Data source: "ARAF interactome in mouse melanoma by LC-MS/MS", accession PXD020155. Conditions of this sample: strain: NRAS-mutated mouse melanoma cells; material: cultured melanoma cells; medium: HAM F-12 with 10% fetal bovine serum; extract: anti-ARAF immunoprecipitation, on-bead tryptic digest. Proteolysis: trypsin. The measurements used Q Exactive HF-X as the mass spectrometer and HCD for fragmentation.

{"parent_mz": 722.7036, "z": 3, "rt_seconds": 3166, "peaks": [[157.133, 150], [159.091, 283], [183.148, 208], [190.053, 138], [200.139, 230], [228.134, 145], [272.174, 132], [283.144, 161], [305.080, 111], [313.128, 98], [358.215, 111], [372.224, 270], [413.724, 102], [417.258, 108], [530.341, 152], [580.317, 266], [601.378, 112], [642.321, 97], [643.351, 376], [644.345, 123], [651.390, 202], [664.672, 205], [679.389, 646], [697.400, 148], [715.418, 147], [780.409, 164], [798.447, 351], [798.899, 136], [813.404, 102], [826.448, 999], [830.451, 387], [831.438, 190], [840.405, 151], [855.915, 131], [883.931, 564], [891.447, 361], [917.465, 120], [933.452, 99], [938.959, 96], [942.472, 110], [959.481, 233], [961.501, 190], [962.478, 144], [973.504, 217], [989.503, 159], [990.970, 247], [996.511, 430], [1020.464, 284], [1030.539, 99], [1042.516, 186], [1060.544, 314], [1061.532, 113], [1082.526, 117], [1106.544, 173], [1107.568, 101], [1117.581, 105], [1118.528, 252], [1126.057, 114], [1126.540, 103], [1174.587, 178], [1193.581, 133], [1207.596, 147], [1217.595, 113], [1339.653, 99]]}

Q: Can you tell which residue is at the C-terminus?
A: Lysine, i.e. K.

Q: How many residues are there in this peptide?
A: Length: 19 residues.

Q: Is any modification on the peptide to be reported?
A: No reportable modification.

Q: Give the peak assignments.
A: 157.133 = a2, 358.215 = y7^2, 413.724 = b7^2, 417.258 = y4, 530.341 = y5, 601.378 = y6, 679.389 = b6-18, 697.400 = b6, 715.418 = y7, 798.447 = a7, 826.448 = b7, 830.451 = y8, 942.472 = y9-17, 959.481 = y9, 973.504 = b8, 1042.516 = b9-18, 1060.544 = b9, 1106.544 = y10, 1193.581 = y11, 1207.596 = b10

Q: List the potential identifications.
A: AIIRENEFSFEDNAIRGGK
Posterior probability: 99%
Runners-up: none close

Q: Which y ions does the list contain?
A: y4, y5, y6, y7, y8, y9, y10 and y11.

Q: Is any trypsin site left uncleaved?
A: 2 in total, after R4 and R16.

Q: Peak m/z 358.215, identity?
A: Ion y7^2 is the peak at m/z 358.215: the last 7 residues (NAIRGGK), charge 2+.